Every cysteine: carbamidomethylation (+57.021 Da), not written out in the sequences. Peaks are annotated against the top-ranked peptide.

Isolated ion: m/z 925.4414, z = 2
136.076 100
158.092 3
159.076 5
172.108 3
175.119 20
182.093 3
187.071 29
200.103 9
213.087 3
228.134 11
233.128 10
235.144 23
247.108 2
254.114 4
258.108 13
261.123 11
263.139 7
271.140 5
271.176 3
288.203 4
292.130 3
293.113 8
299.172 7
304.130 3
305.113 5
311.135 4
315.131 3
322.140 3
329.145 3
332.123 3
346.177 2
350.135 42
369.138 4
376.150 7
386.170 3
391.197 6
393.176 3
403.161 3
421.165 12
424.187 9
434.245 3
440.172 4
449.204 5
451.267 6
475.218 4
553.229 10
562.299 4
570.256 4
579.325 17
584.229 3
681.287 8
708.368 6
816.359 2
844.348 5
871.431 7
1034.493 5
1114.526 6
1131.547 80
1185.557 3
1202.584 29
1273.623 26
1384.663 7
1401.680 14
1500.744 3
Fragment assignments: 175.119 (y1 +R), 288.203 (y2 +L), 451.267 (y3 +Y), 579.325 (y4 +Q), 708.368 (y5 +E), 871.431 (y6 +Y), 1034.493 (y7 +Y), 1131.547 (y8 +P), 1202.584 (y9 +A), 1273.623 (y10 +A), 1401.680 (y11 +Q), 1500.744 (y12 +V), 187.071 (b2 +GE), 350.135 (b3 +Y), 449.204 (b4 +V), 158.092 (y1-NH3), 271.176 (y2-NH3), 562.299 (y4-NH3), 1114.526 (y8-NH3), 1185.557 (y9-NH3), 1384.663 (y11-NH3), 332.123 (b3-H2O), 159.076 (a2), 322.140 (a3), 172.108 (internal QA-CO), 200.103 (internal QA), 228.134 (internal VQ), 233.128 (internal PY-CO), 235.144 (internal YV-CO), 258.108 (internal EQ), 261.123 (internal PY), 263.139 (internal YV), 271.140 (internal QAA), 292.130 (internal QY), 293.113 (internal EY), 299.172 (internal VQA), 391.197 (internal YVQ), 424.187 (internal PYY), 553.229 (internal PYYE), 681.287 (internal PYYEQ), 844.348 (internal PYYEQY), 136.076 (imm Y)
Peptide call: GEYVQAAPYYEQYLR
How sure: secure
Competing matches: none close
Modifications: none
Elemental formula: C86H120N20O26
Theoretical neutral mass: 1848.8683 Da
Matched intensity: 87%
Backbone bonds with an ion: 13 of 14
Order taken from the database: G1-E2

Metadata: Sample details: run type: standard. Fragmentation used: HCD. The peptides are synthetic standards.